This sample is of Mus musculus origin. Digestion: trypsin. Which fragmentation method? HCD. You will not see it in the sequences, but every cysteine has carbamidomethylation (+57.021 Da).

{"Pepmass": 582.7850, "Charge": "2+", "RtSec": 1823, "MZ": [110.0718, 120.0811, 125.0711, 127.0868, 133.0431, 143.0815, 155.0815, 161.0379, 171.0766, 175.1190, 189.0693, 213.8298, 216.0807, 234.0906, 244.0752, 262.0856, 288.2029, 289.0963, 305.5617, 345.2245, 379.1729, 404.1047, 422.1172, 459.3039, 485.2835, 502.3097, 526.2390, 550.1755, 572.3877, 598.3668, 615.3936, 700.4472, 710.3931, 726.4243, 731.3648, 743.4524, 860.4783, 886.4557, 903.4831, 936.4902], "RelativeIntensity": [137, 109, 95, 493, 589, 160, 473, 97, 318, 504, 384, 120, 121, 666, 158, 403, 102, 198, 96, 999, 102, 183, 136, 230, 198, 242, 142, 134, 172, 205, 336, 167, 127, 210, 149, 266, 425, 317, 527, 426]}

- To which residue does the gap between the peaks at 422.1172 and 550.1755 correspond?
  Observed 128.0583, residue mass 128.0586, matched to glutamine (Q).

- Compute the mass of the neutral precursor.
  M = (m/z − 1.00728) × 2 = 1163.555 Da.

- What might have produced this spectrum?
  CTCQLR[+0.9840]GLR
Assignment confidence: 90%

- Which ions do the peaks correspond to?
  133.0431 [a_1+], 175.1190 [y_1+], 234.0906 [a_2+], 244.0752 [b_2-H2O+], 262.0856 [b_2+], 288.2029 [y_2+], 289.0963 [internal CQ], 345.2245 [y_3+], 404.1047 [b_3-H2O+], 422.1172 [b_3+], 485.2835 [y_4-NH3+], 502.3097 [y_4+], 550.1755 [b_4+], 598.3668 [y_5-NH3+], 615.3936 [y_5+], 726.4243 [y_6-NH3+], 743.4524 [y_6+], 886.4557 [y_7-NH3+], 903.4831 [y_7+]